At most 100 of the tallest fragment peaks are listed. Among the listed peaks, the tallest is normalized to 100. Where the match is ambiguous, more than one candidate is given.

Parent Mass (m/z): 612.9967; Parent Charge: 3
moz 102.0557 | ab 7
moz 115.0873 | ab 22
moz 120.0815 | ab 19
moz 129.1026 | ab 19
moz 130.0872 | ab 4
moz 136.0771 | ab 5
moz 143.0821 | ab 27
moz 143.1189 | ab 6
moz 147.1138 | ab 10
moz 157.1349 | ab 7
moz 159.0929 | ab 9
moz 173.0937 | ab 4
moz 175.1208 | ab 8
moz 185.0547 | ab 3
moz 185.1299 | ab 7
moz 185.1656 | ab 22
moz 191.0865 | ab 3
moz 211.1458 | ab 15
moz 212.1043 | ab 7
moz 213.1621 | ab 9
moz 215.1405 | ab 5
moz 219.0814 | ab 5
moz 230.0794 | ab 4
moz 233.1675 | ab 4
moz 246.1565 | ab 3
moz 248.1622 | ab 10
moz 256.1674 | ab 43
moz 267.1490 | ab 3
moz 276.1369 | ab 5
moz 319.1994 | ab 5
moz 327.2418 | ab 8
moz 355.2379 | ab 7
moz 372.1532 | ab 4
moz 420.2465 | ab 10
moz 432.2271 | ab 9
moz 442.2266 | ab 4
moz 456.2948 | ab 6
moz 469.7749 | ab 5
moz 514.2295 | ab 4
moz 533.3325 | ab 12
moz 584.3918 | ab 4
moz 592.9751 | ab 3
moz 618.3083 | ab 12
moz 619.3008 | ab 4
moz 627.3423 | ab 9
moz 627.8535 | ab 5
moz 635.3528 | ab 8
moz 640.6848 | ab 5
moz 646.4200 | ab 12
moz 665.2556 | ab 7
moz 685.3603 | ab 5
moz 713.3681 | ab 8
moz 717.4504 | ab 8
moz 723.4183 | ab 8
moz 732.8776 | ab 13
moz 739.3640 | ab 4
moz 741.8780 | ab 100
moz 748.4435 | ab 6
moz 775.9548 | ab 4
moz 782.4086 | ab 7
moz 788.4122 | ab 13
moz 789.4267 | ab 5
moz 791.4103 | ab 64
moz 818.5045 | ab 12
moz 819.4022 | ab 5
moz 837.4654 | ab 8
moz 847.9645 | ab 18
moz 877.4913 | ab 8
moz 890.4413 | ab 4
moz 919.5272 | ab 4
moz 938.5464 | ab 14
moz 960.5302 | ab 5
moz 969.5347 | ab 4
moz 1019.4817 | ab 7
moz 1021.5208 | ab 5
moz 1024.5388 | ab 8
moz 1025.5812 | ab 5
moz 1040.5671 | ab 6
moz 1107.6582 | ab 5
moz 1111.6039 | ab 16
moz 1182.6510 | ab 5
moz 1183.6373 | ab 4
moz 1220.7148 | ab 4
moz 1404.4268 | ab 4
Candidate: AALVGGDAAAAETALLTATK with a sodium ion in place of a proton (+21.982 Da) (unlocalised)
Certainty: 90%
Alternatives: n/a
From protein: Small ribosomal subunit protein bS20 (rpsT, A0A4P6HLR1)
Protein positions: 37-56
Marked peaks: y1 147.1138, y2 248.1622, y3 319.1994, y4 420.2465, y5 533.3325, y6 646.4200, y7 717.4504, y8 818.5045, y9 969.5347, y10 1040.5671, y11 1111.6039, y12 1182.6510, y13(2+) 627.3423, y15(2+) 713.3681, y16(2+) 741.8780, y17(2+) 791.4103, y18(2+) 847.9645, b2 143.0821, b3 256.1674, b4 355.2379, b12 1019.4817, y1-H2O 129.1026, y1-NH3 130.0872, y16-H2O(2+) 732.8776, y17-H2O(2+) 782.4086, a2 115.0873, a4 327.2418, internal AL-CO 157.1349, internal TA 173.0937, internal AL 185.1299, internal LV-CO 185.1656, internal LV 213.1621, internal LT 215.1405, internal GGD 230.0794

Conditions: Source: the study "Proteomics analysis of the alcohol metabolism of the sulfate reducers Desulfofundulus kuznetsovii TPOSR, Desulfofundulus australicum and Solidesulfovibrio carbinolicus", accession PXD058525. Experimental condition: material: cells; genotype: wild type; treatment: electron donor: methanol; dose: 20 mM; medium: sulfate basal medium with cobalt and vitamin B12; time: mid-exponential phase. The peptides result from digestion with trypsin. Run on Orbitrap Exploris 480, fragmented with HCD.